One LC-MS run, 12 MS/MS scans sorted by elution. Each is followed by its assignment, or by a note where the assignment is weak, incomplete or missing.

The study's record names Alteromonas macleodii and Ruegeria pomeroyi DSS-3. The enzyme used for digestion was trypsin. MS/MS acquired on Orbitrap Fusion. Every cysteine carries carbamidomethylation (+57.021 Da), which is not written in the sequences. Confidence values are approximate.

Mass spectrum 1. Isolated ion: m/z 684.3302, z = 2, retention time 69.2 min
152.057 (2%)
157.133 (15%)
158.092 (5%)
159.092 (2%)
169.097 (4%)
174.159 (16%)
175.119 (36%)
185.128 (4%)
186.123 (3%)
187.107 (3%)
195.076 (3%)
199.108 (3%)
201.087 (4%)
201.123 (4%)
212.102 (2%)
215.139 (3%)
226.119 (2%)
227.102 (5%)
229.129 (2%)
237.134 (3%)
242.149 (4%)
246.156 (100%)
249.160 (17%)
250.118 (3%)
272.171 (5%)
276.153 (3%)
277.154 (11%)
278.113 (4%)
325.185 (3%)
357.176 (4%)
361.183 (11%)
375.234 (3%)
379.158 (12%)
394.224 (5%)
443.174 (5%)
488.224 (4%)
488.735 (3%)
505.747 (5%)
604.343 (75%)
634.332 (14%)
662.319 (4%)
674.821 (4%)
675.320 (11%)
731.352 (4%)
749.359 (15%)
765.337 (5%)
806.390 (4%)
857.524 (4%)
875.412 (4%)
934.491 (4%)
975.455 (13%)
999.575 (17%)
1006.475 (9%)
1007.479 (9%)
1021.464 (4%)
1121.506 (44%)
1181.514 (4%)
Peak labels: no assignments
ID: no confident match

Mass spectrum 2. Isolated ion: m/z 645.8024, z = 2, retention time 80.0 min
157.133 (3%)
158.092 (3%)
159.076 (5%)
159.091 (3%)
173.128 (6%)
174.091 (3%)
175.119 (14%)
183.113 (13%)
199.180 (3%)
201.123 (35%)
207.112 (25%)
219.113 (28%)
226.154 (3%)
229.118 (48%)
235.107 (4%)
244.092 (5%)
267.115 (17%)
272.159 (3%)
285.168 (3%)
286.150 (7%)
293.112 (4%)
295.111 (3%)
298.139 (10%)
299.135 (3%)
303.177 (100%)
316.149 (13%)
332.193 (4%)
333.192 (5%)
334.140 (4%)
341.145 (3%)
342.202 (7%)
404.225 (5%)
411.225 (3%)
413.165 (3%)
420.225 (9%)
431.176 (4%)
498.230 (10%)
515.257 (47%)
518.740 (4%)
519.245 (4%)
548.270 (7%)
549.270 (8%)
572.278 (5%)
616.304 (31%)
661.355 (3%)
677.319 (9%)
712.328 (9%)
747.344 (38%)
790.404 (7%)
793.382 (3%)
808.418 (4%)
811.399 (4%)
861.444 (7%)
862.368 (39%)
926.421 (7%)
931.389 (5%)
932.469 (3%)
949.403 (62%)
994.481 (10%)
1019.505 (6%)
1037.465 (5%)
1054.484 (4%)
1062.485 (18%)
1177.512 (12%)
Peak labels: y1 175.119; y2 303.177; y4 515.257; y5 616.304; y6 747.344; y7 862.368; y8 949.403; y9 1062.485; y10 1177.512; b2 229.118; b3 342.202; y1-NH3 158.092; y2-H2O 285.168; y2-NH3 286.150; y4-NH3 498.230; y8-H2O 931.389; b4-H2O 411.225; a2 201.123; DQ internal 244.092; DLS-H2O internal 298.139; DLS internal 316.149; PDQ internal 341.145; DLSD internal 431.176
ID: LDLSDMTPDQR
Confidence in the match: 99%
Protein match: 27 kDa outer membrane protein, putative (SPO2591, Q5LQA2)
Termini: one end was not made by the enzyme

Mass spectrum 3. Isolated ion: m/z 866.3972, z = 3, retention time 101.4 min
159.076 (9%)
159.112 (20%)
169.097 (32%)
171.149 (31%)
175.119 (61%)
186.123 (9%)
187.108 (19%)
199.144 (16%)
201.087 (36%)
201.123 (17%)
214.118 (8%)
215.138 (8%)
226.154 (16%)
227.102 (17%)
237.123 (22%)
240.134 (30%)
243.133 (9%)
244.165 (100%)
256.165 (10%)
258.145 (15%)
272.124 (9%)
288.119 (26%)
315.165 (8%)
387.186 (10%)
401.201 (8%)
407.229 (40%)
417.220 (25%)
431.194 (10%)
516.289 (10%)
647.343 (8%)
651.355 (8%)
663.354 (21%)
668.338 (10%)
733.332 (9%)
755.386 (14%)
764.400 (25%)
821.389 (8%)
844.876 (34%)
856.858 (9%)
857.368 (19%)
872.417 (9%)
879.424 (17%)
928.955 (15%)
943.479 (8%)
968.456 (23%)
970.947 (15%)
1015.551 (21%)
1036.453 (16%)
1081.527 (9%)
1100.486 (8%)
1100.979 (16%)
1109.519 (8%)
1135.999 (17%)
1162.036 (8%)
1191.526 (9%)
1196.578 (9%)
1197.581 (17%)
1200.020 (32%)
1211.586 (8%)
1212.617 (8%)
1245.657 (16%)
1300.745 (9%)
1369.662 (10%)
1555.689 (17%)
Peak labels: y1 175.119; y4 417.220; y5 516.289; y6 663.354; y7 764.400; y8 879.424; y10 1109.519; y19^2 1100.486; y20^2 1135.999; y22^2 1200.020; b2 199.144; b3 256.165; a2 171.149; AAE internal 272.124; y19^2+i 1100.979
ID: VVGAAEMNLPEPEETEDTFVGNAR with a sodium ion in place of a proton (+21.982 Da) (unlocalised)
Confidence in the match: 90%
Protein match: dITP/XTP pyrophosphatase (SPO0007, Q5LWF7)

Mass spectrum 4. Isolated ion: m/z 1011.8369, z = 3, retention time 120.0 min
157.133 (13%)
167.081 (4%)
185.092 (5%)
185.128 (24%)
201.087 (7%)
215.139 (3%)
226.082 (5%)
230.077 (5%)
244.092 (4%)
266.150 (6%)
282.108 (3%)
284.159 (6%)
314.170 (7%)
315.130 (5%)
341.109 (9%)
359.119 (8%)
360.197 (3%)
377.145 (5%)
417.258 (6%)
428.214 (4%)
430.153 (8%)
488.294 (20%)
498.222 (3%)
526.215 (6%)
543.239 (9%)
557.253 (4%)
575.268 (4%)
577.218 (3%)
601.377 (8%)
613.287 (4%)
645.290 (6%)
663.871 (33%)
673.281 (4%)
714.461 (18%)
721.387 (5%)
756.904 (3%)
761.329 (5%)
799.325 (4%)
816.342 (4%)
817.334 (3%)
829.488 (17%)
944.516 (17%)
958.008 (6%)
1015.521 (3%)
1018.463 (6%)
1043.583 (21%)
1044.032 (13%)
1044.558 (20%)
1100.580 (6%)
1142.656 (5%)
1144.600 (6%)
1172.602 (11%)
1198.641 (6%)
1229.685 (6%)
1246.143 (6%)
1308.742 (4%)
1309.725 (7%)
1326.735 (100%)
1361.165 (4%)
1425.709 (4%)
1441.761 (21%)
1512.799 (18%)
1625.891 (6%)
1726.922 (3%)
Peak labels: y10 1043.583; y11 1142.656; y12 1229.685; y13 1326.735; y13^2 663.871; y14 1441.761; y14^2 721.387; y15 1512.799; y15^2 756.904; y16 1625.891; y17 1726.922; y19^2 958.008; y20^2 1015.521; y21^2 1044.032; y22^2 1100.580; y24^2 1172.602; y25^2 1246.143; b2 185.128; b3 314.170; b4 428.214; b5 543.239; b5-NH3 526.215; b6-NH3 673.281; b8-H2O 816.342; b8-NH3 817.334; a2 157.133
ID: IAENDFGSLGDTSTLADPSVVDDLIANRAG
Confidence in the match: 90%
Protein match: Acetyl-coenzyme A synthetase (acs, Q5LSF5)
Termini: one end was not made by the enzyme

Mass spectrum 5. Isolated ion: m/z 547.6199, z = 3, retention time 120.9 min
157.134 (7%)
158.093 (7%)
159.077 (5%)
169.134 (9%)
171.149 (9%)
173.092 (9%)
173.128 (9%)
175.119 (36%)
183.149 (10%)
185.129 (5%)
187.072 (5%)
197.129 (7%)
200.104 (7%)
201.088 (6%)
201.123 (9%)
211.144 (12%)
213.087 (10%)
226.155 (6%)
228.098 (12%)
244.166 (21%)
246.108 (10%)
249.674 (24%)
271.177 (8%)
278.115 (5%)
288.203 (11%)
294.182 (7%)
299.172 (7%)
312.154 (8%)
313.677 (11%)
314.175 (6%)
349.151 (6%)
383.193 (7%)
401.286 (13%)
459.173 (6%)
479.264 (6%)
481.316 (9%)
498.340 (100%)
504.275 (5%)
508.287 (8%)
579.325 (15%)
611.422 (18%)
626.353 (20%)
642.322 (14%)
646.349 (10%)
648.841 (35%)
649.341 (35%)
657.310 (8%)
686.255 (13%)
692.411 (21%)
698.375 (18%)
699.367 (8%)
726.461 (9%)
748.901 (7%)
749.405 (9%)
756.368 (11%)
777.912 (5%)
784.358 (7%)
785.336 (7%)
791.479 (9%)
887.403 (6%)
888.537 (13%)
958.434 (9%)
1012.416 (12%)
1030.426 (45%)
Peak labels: no assignments
ID: no reliable match

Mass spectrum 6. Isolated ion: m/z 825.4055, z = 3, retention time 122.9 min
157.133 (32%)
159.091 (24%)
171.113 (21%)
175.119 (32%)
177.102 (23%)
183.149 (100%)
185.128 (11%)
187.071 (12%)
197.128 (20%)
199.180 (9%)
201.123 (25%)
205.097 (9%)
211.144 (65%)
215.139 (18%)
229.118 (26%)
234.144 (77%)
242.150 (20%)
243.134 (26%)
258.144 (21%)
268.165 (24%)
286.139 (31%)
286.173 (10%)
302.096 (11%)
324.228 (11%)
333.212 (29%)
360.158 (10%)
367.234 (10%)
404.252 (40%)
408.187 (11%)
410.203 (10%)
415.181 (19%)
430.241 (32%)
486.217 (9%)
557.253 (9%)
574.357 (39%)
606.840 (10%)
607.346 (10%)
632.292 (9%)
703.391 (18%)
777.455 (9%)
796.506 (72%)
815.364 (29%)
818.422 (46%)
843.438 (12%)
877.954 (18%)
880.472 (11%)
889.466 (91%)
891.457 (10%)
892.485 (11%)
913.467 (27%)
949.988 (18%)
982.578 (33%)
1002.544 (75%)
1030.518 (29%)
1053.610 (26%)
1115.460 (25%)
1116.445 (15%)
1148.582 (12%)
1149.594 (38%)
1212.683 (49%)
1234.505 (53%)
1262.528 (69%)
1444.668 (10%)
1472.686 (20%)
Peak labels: no assignments
ID: unassigned

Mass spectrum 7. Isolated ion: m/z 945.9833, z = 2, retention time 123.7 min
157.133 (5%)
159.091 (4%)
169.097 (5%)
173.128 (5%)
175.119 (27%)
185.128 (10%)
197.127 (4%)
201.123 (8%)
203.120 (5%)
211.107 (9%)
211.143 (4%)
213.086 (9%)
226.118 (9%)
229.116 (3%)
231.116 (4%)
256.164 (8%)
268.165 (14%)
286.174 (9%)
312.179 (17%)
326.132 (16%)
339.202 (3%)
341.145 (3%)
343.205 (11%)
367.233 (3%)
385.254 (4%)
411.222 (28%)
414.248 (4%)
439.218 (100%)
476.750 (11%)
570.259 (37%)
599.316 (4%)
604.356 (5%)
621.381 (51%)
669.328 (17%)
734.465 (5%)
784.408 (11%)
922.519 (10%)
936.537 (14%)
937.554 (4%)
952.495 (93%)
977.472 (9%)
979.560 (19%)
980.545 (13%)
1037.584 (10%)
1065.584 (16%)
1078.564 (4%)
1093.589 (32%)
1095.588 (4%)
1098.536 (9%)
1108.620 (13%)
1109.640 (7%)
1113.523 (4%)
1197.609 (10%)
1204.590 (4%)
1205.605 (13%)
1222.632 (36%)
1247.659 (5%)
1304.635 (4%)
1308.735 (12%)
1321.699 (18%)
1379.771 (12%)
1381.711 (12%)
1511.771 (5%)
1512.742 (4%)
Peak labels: y1 175.119; y2 312.179; y5 621.381; y6 734.465; y8 922.519; y10 1093.589; y11 1222.632; y12 1321.699; b2 211.107; b3 326.132; b4 439.218; b5 570.259; b6 669.328; y5-NH3 604.356; y11-NH3 1205.605; a4 411.222; DI-CO internal 201.123; MV-CO internal 203.120; IP internal 211.143; DI internal 229.116; MV internal 231.116
ID: LN[Ammonia-loss]DIMVENGGMIPLVHR
Confidence in the match: 75%

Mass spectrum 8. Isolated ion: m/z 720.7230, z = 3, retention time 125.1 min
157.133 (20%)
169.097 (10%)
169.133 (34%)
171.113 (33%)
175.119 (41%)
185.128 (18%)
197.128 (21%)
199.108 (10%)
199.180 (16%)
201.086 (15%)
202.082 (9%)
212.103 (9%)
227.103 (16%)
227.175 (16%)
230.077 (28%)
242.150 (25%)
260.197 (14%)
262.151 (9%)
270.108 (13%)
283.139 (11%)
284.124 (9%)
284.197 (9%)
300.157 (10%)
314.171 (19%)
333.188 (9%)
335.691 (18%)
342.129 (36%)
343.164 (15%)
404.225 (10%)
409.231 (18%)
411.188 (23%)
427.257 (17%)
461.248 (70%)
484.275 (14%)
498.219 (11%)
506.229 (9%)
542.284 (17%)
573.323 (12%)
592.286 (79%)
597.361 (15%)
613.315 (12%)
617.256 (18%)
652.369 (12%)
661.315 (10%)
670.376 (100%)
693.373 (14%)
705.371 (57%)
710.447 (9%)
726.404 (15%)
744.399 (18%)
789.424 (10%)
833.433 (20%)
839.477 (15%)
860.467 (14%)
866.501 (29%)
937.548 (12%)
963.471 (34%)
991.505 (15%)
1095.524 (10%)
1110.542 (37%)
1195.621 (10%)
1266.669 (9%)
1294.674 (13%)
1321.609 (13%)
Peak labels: y2 260.197; y5 573.323; y6 670.376; y6^2 335.691; y8 866.501; b2 171.113; b3 242.150; b10 963.471; b11 1110.542; b13 1294.674; y6-H2O 652.369; a13 1266.669; PPTD internal 411.188
ID: VAALLSGDVDFIAPVPPTDLK with a sodium ion in place of a proton (+21.982 Da); the site is not settled
Confidence in the match: 40%

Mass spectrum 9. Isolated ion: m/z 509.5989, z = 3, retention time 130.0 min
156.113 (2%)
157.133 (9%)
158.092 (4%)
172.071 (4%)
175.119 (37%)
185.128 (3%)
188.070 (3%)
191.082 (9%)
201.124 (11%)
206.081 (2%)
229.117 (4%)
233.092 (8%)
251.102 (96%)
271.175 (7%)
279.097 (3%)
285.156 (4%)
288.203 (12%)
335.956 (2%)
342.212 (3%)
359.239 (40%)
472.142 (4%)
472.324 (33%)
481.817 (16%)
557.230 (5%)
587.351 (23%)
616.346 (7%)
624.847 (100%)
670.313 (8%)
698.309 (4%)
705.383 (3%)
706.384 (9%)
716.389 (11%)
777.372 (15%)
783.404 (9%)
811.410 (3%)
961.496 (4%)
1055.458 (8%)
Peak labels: no assignments
ID: unassigned

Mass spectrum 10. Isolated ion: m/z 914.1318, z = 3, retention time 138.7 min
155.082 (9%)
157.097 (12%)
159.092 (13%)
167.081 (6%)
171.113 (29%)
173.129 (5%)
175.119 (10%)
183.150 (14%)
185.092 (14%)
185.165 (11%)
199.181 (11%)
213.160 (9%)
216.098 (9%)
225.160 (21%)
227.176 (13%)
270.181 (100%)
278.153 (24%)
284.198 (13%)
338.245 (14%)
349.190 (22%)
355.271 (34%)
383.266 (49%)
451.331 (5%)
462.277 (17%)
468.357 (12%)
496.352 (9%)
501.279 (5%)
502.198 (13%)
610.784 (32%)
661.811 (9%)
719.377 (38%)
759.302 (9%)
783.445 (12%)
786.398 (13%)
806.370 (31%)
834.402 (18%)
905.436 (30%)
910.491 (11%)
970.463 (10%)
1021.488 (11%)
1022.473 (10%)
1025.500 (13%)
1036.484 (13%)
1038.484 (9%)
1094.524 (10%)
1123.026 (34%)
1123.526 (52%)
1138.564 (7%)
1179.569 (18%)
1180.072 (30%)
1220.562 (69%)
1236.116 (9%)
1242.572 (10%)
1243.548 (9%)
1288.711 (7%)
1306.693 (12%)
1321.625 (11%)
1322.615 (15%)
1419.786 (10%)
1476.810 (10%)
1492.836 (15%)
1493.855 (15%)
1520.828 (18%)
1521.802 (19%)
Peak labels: y2 278.153; y3 349.190; y4 462.277; y7 719.377; y8 834.402; y9 905.436; y10 1036.484; y11 1123.526; y12 1220.562; y12^2 610.784; y13 1321.625; y19^2 970.463; y21^2 1094.524; y22^2 1123.026; y23^2 1179.569; y24^2 1236.116; b2 171.113; b3 270.181; b4 383.266; b5 496.352; b13 1306.693; b14 1419.786; b15 1520.828; b13-H2O 1288.711; a4 355.271; a5 468.357; a15 1492.836; GP internal 155.082; GV internal 157.097; PS-H2O internal 167.081; PS internal 185.092; VI-CO internal 185.165; IL-CO internal 199.181; VI internal 213.160; IL internal 227.176; ILG internal 284.198; PSMAD internal 502.198; y23^2+i 1180.072
ID: IGVILGFTGPIESLTPSMADGAELAMK, carrying a sodium ion in place of a proton (+21.982 Da) at an undetermined site
Confidence in the match: 90%
Protein match: Branched-chain amino acid ABC transporter, periplasmic substrate-binding protein (SPO1939, Q5LS31)

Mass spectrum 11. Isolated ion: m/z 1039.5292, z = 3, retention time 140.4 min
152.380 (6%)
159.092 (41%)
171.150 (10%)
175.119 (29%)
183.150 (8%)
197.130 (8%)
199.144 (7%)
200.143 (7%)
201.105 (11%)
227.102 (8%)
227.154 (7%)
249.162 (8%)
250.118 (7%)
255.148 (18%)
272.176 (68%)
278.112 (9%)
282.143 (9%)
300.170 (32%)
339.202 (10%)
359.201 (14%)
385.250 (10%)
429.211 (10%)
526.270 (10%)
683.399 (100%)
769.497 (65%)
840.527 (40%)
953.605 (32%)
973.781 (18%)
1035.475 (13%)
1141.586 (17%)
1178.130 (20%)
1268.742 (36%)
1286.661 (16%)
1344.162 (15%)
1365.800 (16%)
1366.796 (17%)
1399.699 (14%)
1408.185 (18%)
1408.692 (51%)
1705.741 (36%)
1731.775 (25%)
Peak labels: y1 175.119; y7 769.497; y7^2 385.250; y8 840.527; y9 953.605; y12 1268.742; y13 1365.800; y13^2 683.399; y21^2 1141.586; y26^2 1408.185; b2 300.170; b3 429.211; y26-NH3^2 1399.699; b15-H2O 1731.775; a2 272.176; PPS internal 282.143; PPSML internal 526.270; immonium W 159.092; y13+i 1366.796; y26^2+i 1408.692
ID: WIEDFAAGQEREDTTPPSMLAPLASLLR at M+2
Confidence in the match: 80%
Not ruled out: WIEDFAAGQ[Deamidated]EREDTTPPSMLAPLASLLR at M+1 [10%]
Protein match: MotA/TolQ/ExbB proton channel family protein (SPO3172, Q5LNN1)

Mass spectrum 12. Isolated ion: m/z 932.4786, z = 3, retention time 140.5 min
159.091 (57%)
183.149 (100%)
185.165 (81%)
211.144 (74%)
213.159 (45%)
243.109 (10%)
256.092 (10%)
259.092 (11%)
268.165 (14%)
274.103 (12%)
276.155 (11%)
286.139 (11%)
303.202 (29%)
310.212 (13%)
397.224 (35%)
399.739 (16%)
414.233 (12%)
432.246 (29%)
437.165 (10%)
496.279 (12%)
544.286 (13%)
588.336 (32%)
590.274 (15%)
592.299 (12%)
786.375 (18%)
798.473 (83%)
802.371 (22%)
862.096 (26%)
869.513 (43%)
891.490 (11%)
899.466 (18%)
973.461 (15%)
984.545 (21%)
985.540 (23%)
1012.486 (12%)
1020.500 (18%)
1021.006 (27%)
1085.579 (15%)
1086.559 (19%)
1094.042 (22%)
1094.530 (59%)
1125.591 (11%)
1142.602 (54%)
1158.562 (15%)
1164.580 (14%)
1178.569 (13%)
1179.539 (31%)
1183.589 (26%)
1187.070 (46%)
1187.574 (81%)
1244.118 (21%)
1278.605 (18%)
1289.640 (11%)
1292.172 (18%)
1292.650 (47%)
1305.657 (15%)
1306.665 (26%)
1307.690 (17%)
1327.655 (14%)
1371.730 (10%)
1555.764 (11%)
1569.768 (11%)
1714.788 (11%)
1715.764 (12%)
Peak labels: y3 303.202; y4 432.246; y6 588.336; y8 798.473; y8^2 399.739; y9 869.513; y10 984.545; y11 1085.579; y12 1142.602; y13 1305.657; y15 1555.764; y19^2 1020.500; y20^2 1094.042; y21^2 1187.070; b2 213.159; b3 310.212; y4-H2O 414.233; y12-NH3 1125.591; y21-NH3^2 1178.569; a2 185.165; PL-CO internal 183.149; PL internal 211.144; NQ internal 243.109; GTD-H2O internal 256.092; PLG internal 268.165; GTD internal 274.103; GVE internal 286.139; PLW internal 397.224; YGTD internal 437.165; PLGVE internal 496.279; immonium W 159.091; y10+i 985.540; y19^2+i 1021.006; y21^2+i 1187.574
ID: IVPLWFNQLEEVYGTDAPLGVEGVK and a sodium ion in place of a proton (+21.982 Da), position not fixed by the fragments
Confidence in the match: 90%
Protein match: Thioredoxin reductase (trxB, Q5LUZ9)